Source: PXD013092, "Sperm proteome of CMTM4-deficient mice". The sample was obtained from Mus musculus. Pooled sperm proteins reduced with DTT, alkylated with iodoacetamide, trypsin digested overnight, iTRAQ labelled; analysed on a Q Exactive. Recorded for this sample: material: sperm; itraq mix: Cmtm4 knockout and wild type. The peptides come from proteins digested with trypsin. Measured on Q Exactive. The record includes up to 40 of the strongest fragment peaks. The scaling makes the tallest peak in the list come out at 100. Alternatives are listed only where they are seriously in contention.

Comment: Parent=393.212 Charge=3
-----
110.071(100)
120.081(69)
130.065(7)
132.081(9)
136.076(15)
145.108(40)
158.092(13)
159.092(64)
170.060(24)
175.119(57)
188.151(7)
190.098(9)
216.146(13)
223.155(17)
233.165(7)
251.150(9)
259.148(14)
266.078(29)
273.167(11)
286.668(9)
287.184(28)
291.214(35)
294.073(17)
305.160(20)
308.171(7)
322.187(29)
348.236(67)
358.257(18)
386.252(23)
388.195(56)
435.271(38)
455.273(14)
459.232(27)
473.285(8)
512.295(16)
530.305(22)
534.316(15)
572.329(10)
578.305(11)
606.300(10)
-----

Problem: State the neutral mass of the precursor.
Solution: The m/z less the proton mass (1.00728), all multiplied by 3, is 1176.614 Da.

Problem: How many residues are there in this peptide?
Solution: Peptide length = 8 residues.

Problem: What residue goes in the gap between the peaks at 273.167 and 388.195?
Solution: The step is 115.028; aspartate (D) has residue mass 115.027 and matches it.

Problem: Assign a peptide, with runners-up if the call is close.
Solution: (+144.10)-QDAFHIFR
Reliability: 0.99

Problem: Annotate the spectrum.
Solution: [(110.07, "H immonium"), (120.08, "F immonium"), (175.12, "y1"), (388.20, "b2"), (145.11, "whole tag"), (435.27, "y3"), (322.19, "y2"), (459.23, "b3"), (305.16, "y2-17"), (223.16, "int. HI-28"), (158.09, "y1-17"), (273.17, "b1"), (578.31, "a4"), (572.33, "y4"), (606.30, "b4"), (286.67, "y4^2"), (251.15, "int. HI")]

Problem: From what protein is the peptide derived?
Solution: Predicted gene 5134 (Gm5134, A0AAQ4VMT0), residues 258 to 265.